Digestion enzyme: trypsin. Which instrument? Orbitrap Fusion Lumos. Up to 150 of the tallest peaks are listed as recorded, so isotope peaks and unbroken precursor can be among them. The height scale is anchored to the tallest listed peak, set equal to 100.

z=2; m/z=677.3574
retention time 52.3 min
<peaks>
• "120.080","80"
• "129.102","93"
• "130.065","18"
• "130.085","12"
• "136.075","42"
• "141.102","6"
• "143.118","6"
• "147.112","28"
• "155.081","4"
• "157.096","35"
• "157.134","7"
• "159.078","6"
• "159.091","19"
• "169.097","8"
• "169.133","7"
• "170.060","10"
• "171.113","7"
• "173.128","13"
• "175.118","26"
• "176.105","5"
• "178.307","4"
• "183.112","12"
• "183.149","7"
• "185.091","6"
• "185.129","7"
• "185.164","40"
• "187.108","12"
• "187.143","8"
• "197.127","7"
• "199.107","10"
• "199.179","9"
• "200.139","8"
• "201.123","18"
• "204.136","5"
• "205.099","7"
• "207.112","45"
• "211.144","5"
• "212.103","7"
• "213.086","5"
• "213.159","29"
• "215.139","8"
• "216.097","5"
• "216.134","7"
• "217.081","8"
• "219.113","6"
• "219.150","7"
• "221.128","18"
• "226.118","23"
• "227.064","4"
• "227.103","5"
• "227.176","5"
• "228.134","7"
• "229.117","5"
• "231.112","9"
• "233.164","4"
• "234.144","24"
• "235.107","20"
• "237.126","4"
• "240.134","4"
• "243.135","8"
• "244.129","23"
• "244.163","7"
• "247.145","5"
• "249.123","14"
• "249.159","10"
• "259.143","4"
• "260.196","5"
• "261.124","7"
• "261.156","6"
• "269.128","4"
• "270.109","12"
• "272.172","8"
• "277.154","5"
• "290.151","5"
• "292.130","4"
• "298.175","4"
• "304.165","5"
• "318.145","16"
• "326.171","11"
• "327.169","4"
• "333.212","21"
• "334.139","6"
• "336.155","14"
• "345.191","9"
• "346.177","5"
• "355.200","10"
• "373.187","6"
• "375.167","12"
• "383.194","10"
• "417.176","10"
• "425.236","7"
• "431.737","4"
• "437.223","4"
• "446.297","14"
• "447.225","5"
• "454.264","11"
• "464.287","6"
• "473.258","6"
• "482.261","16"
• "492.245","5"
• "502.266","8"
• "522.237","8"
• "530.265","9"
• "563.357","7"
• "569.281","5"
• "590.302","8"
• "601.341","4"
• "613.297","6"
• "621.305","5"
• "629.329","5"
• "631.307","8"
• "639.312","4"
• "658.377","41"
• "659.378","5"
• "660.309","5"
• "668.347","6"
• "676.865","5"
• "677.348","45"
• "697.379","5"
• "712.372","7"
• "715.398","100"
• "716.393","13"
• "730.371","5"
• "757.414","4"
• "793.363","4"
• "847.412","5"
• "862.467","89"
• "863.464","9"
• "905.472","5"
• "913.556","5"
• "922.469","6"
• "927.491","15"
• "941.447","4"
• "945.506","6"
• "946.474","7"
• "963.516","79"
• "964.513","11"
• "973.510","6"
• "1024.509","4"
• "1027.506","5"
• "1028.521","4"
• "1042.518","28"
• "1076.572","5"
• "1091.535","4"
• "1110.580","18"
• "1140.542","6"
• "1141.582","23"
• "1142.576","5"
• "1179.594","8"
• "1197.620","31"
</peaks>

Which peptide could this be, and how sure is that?
GVSFTFGPDIVSK, 99%

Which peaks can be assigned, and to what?
120.080 (imm. F), 129.102 (a(2)), 130.085 (y(1)-NH3), 147.112 (y(1)), 155.081 (internal-GP), 157.096 (b(2)), 169.097 (internal-VS-H2O), 185.091 (internal-PD-CO), 185.164 (internal-IV-CO), 187.108 (internal-VS), 201.123 (internal-DI-CO), 205.099 (internal-FG), 207.112 (internal-SF-CO), 213.086 (internal-PD), 213.159 (internal-IV), 216.134 (a(3)), 221.128 (internal-FT-CO), 226.118 (b(3)-H2O), 229.117 (internal-DI), 231.112 (internal-FT-H2O), 234.144 (y(2)), 235.107 (internal-SF), 244.129 (b(3)), 249.123 (internal-FT), 270.109 (internal-GPD), 318.145 (internal-SFT-H2O), 326.171 (internal-PDI), 333.212 (y(3)), 336.155 (internal-SFT), 373.187 (b(4)-H2O), 383.194 (internal-GPDI), 417.176 (internal-FGPD), 425.236 (internal-PDIV), 431.737 (y(8)++), 446.297 (y(4)), 473.258 (y(9)-H2O++), 482.261 (y(9)++), 492.245 (b(5)), 590.302 (y(11)-H2O++), 621.305 (b(6)-H2O), 639.312 (b(6)), 658.377 (y(6)), 659.378 (y(6) isotope), 668.347 (precursor-H2O++), 697.379 (y(7)-H2O), 715.398 (y(7)), 862.467 (y(8)), 863.464 (y(8) isotope), 945.506 (y(9)-H2O), 963.516 (y(9)), 964.513 (y(9) isotope), 1110.580 (y(10)), 1179.594 (y(11)-H2O), 1197.620 (y(11))

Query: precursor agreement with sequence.
Expected m/z 677.3561; deviation +1.9 ppm.

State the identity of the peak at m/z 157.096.
The ion b(2) accounts for m/z 157.096: the first 2 residues (GV), charge 1+.

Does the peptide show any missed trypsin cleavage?
No.